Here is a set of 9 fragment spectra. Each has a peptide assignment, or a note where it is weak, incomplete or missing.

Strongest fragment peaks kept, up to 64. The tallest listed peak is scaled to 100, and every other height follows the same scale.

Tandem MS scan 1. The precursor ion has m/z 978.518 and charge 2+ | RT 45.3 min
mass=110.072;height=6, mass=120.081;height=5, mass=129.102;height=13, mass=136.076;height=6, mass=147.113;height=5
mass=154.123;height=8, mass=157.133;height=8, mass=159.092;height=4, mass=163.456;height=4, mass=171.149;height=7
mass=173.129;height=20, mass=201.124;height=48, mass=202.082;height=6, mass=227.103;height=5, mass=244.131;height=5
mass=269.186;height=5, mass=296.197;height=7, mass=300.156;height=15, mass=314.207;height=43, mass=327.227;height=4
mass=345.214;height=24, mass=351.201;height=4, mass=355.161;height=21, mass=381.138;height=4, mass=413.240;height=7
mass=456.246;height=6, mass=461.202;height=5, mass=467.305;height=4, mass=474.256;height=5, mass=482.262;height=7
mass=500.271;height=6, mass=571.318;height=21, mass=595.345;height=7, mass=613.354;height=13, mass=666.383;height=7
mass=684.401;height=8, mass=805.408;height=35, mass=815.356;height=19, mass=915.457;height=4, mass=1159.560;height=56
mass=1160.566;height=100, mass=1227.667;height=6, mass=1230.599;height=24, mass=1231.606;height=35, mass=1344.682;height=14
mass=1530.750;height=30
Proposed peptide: SLLIGELAPEQPSFEPTK
Reliability: 99%
Not ruled out: none
Identified fragments: 120.08 [imm F], 129.10 [y1-H2O], 147.11 [y1], 173.13 [a2], 201.12 [b2], 227.10 [int PE], 296.20 [b3-H2O], 300.16 [int IGE], 314.21 [b3], 345.21 [y3], 355.16 [int PEQ], 413.24 [int LIGE], 456.25 [y4-H2O], 461.20 [int PSFE], 474.26 [y4], 595.35 [b6-H2O], 613.35 [b6], 805.41 [y7], 915.46 [y8-H2O], 1159.56 [y10], 1230.60 [y11], 1231.61 [y11 13C]

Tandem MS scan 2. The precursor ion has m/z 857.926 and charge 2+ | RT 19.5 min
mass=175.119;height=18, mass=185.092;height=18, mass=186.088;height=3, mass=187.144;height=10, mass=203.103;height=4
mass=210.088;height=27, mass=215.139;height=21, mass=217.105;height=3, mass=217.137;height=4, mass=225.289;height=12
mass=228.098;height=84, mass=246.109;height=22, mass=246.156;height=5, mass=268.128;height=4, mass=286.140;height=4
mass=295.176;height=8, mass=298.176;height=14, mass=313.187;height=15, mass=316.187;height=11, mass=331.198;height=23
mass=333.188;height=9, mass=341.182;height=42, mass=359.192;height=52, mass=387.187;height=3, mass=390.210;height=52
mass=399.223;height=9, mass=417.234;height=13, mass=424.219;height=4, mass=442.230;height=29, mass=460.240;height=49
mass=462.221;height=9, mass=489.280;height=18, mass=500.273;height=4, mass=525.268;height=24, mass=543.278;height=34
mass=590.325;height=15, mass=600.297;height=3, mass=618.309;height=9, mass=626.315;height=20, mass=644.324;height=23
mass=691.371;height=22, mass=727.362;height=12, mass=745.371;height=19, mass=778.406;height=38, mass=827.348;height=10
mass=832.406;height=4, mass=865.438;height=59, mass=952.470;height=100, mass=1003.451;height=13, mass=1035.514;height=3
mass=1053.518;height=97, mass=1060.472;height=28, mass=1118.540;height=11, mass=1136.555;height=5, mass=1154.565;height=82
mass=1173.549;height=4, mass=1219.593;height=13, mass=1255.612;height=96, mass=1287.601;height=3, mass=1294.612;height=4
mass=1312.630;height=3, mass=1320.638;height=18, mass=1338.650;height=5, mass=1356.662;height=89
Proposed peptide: [Carbamyl]-TTITTTTSSSTTVGSAR
Reliability: 85%
Not ruled out: none
Identified fragments: 175.12 [y1], 185.09 [int TT-H2O], 187.14 [int TI-CO], 203.10 [int TT], 215.14 [int TI], 228.10 [b2-H2O], 246.11 [b2], 246.16 [y2], 298.18 [int TIT-H2O], 316.19 [int TIT], 331.20 [a3], 333.19 [y3], 341.18 [b3-H2O], 359.19 [b3], 390.21 [y4], 417.23 [int TITT], 424.22 [y9-H2O 2+], 442.23 [b4-H2O], 460.24 [b4], 489.28 [y5], 543.28 [b5-H2O], 590.33 [y6], 644.32 [b6-H2O], 691.37 [y7], 745.37 [b7-H2O], 778.41 [y8], 832.41 [b8-H2O], 865.44 [y9], 952.47 [y10], 1035.51 [y11-H2O], 1053.52 [y11], 1136.56 [y12-H2O], 1154.57 [y12], 1255.61 [y13], 1338.65 [y14-H2O], 1356.66 [y14]

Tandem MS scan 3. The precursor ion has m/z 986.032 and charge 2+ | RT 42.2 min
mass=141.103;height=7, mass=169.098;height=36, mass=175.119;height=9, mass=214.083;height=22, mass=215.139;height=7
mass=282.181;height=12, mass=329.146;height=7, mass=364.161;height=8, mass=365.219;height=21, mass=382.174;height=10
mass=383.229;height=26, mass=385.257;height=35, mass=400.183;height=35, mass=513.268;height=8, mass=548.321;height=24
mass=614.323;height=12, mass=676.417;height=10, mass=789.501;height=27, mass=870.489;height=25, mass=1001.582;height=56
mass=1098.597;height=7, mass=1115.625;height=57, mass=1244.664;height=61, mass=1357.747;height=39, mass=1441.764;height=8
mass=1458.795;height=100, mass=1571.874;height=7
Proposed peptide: [Carbamyl]-STPAITLENPDIKYPLR
Reliability: 85%
Not ruled out: none
Identified fragments: 141.10 [int PA-CO], 169.10 [int PA], 175.12 [y1], 214.08 [b2-H2O], 215.14 [int IT], 282.18 [int PAI], 329.15 [b3], 382.17 [b4-H2O], 383.23 [int TPAI], 385.26 [y3], 400.18 [b4], 513.27 [b5], 548.32 [y4], 614.32 [b6], 676.42 [y5], 789.50 [y6], 870.49 [y15 2+], 1001.58 [y8], 1098.60 [y9-NH3], 1115.63 [y9], 1244.66 [y10], 1357.75 [y11], 1441.76 [y12-NH3], 1458.80 [y12], 1571.87 [y13]

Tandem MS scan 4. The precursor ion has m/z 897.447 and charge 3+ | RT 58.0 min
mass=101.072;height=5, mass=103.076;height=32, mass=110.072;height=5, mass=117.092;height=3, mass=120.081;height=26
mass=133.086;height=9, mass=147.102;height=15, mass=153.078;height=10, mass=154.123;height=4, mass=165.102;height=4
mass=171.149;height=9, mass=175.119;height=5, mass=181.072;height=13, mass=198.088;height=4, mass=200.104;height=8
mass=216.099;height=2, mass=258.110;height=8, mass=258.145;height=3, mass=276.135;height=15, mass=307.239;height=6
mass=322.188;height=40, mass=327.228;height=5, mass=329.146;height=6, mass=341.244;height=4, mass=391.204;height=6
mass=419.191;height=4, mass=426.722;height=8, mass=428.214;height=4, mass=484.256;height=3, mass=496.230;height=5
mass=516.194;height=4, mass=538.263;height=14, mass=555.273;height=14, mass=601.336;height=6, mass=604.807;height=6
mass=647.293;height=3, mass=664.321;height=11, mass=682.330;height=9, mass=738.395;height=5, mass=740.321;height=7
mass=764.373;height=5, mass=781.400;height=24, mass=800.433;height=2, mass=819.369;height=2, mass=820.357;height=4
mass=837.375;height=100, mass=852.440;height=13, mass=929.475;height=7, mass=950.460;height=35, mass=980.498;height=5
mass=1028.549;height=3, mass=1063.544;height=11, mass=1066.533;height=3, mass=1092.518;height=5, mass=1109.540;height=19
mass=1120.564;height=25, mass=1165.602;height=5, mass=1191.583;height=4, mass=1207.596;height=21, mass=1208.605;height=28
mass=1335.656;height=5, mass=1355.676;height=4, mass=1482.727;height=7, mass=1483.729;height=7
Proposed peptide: [Carbamyl]-HPFASVVAQEVFQSGIIPSDTDFR
Reliability: 80%
Not ruled out: none
Identified fragments: 101.07 [imm Q], 110.07 [imm H], 120.08 [imm F], 153.08 [a1], 175.12 [y1], 181.07 [b1], 198.09 [int QS-H2O], 200.10 [int AQ], 216.10 [int QS], 258.11 [int QE], 258.15 [int ASV], 276.14 [int FQ], 322.19 [y2], 329.15 [int AQE], 391.20 [b7 2+], 419.19 [y7 2+], 426.72 [b8 2+], 428.21 [int VAQE], 496.23 [b4], 516.19 [int PSDTD], 538.26 [y4], 555.27 [b10 2+], 601.34 [int PFASVV], 604.81 [b11 2+], 664.32 [b6-H2O], 682.33 [b6], 740.32 [y6], 781.40 [b7], 819.37 [y7-H2O], 837.38 [y7], 852.44 [b8], 950.46 [y8], 980.50 [b9], 1063.54 [y9], 1092.52 [b10-NH3], 1109.54 [b10], 1120.56 [y10], 1191.58 [b11-NH3], 1207.60 [y11], 1208.61 [b11], 1335.66 [y12], 1355.68 [b12], 1482.73 [y13], 1483.73 [b13]

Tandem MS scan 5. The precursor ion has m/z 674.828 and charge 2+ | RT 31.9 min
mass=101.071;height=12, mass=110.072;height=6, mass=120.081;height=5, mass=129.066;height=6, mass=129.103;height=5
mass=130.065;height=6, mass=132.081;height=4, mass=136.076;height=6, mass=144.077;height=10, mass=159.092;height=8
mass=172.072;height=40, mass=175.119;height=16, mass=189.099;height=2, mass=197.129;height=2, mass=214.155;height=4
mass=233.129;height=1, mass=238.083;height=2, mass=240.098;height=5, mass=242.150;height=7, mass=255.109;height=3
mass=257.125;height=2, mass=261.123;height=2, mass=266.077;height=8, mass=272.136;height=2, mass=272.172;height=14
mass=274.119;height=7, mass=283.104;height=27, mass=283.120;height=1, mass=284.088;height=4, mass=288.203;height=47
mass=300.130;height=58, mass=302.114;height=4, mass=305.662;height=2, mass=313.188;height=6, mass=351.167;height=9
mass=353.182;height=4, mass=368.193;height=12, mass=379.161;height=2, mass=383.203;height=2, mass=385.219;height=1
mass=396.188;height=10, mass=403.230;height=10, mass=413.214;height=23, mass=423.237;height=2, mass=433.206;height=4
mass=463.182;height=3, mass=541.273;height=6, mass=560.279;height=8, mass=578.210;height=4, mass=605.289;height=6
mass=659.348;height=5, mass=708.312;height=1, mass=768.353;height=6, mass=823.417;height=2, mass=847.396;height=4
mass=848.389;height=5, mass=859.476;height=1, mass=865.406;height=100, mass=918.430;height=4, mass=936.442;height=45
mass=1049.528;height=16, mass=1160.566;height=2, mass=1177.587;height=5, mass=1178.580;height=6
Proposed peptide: [Carbamyl]-QQLAPYSDDLR
Reliability: 90%
Not ruled out: none
Identified fragments: 101.07 [imm Q], 136.08 [imm Y], 144.08 [a1], 172.07 [b1], 175.12 [y1], 214.16 [int QL-CO], 233.13 [int PY-CO], 242.15 [int QL], 261.12 [int PY], 272.14 [a2], 283.10 [b2-NH3], 288.20 [y2], 300.13 [b2], 313.19 [int QLA], 385.22 [a3], 396.19 [b3-NH3], 403.23 [y3], 413.21 [b3], 433.21 [y7 2+], 463.18 [int PYSD], 578.21 [int PYSDD], 605.29 [y5], 768.35 [y6], 847.40 [y7-H2O], 865.41 [y7], 918.43 [y8-H2O], 936.44 [y8], 1049.53 [y9], 1160.57 [y10-NH3], 1177.59 [y10], 1178.58 [y10 13C]

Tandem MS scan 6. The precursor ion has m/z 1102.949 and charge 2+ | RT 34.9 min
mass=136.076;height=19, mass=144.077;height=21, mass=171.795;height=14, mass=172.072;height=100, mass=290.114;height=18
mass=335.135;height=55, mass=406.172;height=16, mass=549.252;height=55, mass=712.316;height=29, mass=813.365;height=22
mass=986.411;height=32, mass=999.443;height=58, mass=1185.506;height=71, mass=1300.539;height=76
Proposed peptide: [Carbamyl]-QYANDNGVDGEWTYDDATK
Reliability: 90%
Not ruled out: none
Identified fragments: 136.08 [imm Y], 144.08 [a1], 172.07 [b1], 335.14 [b2], 406.17 [b3], 549.25 [y5], 712.32 [y6], 813.37 [y7], 999.44 [y8], 1185.51 [y10], 1300.54 [y11]

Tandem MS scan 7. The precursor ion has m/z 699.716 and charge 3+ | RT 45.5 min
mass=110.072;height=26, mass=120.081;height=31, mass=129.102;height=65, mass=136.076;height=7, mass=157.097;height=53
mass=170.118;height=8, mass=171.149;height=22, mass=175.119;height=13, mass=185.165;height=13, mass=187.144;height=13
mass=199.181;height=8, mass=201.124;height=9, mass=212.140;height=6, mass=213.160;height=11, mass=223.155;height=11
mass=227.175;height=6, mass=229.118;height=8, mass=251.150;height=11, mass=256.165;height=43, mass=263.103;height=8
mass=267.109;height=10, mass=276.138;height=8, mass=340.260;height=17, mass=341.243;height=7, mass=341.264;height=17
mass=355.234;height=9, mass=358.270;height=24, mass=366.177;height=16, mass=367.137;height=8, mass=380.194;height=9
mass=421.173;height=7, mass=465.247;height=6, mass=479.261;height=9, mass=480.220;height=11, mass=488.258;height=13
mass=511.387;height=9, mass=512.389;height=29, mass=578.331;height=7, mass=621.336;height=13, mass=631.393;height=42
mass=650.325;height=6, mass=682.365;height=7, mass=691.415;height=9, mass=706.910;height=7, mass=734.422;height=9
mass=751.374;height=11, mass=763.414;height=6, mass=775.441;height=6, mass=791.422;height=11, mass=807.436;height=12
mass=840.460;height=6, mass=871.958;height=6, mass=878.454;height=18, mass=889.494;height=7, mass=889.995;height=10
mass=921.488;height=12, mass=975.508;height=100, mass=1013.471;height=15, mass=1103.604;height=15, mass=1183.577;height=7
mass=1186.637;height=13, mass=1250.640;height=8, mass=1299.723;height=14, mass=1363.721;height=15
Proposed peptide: [Carbamyl]-IVVEHIIM[Oxidation]KPSC[Carbamidomethyl]PLFVR
Reliability: 90%
Not ruled out: none
Identified fragments: 110.07 [imm H], 120.08 [imm F], 129.10 [a1], 157.10 [b1], 175.12 [y1], 199.18 [int II-CO], 201.12 [int VE-CO], 223.16 [int HI-CO], 227.18 [int II], 229.12 [int VE], 251.15 [int HI], 256.17 [b2], 267.11 [int EH], 276.14 [int M[Oxidation]K], 355.23 [b3], 366.18 [int VEH], 380.19 [int EHI], 465.25 [int VVEH], 479.26 [int VEHI], 488.26 [y8 2+], 621.34 [b5], 631.39 [y5], 682.37 [y11 2+], 734.42 [b6], 775.44 [y13-CH4SO 2+], 791.42 [y6], 807.44 [y13 2+], 871.96 [y14 2+], 878.45 [y7], 889.49 [y15-CH4SO 2+], 890.00 [y15-CH4SO 2+ 13C], 921.49 [y15 2+], 975.51 [y8], 1103.60 [y9], 1186.64 [y10-CH4SO], 1250.64 [y10], 1299.72 [y11-CH4SO], 1363.72 [y11]

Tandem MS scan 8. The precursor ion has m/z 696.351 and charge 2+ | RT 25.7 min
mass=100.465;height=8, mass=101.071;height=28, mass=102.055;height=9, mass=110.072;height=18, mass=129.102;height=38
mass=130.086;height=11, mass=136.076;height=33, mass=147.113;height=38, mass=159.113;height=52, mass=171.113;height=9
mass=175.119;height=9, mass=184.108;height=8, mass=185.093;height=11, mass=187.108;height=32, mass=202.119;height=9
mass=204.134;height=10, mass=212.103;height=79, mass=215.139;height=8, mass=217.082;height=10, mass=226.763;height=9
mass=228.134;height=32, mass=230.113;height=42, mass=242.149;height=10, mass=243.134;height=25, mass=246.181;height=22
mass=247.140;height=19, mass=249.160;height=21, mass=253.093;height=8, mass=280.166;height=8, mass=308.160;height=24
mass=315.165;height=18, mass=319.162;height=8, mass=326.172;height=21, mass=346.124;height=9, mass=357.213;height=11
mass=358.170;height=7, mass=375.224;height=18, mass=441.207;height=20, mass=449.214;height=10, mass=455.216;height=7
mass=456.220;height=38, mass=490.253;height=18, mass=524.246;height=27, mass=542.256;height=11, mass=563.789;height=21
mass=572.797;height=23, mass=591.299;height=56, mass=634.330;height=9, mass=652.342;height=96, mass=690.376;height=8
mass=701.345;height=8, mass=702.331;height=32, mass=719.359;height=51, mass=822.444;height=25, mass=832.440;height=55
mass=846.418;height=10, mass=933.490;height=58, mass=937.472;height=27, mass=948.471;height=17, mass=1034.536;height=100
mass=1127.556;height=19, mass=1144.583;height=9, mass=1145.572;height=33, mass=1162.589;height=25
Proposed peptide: [Carbamyl]-SVQTTLQTDEVK
Reliability: 80%
Not ruled out: none
Identified fragments: 101.07 [imm Q], 102.06 [imm E], 129.10 [y1-H2O], 130.09 [y1-NH3], 147.11 [y1], 202.12 [a2], 212.10 [b2-H2O], 215.14 [int TL], 217.08 [int TD], 228.13 [int VQ], 230.11 [b2], 242.15 [int LQ], 246.18 [y2], 346.12 [int TDE], 357.21 [y3-H2O], 358.17 [b3], 375.22 [y3], 441.21 [b4-H2O], 490.25 [y4], 542.26 [b5-H2O], 572.80 [y10-H2O 2+], 591.30 [y5], 701.35 [y6-H2O], 702.33 [y6-NH3], 719.36 [y6], 832.44 [y7], 933.49 [y8], 1034.54 [y9], 1144.58 [y10-H2O], 1145.57 [y10-NH3], 1162.59 [y10]

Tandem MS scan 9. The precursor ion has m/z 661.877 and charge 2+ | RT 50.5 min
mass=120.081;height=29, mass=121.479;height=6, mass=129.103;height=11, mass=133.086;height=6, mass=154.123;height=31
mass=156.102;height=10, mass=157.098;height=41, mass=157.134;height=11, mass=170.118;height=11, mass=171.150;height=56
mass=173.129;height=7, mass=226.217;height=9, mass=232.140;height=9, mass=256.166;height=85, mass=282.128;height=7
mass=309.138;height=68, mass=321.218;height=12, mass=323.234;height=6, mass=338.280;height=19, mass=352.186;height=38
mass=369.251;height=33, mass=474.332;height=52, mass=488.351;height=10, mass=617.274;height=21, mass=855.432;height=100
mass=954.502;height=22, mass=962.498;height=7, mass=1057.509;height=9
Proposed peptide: [Carbamyl]-IVIVPSLNPDGR
Reliability: 40%
Not ruled out: none
Identified fragments: 129.10 [a1], 157.10 [b1], 232.14 [y2], 256.17 [b2], 369.25 [b3], 855.43 [y8], 954.50 [y9]

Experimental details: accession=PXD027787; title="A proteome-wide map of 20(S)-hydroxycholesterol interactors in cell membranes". organism=Mus musculus. A biotinylated, photoreactive chemoproteomics probe mimicking the osteogenic oxysterol 20(S)-hydroxycholesterol was used to map its protein interactors in membranes of living mouse fibroblasts. Probe pulldowns with competition by 20(S)-hydroxycholesterol and related sterols were quantified by TMT multiplexing or label-free analysis. Sample details: strain: NIH3T3; material: cell lysate; extract: biotinylated 20(S)-hydroxycholesterol probe pulldown. Digestion enzyme: trypsin. Frag. method: HCD.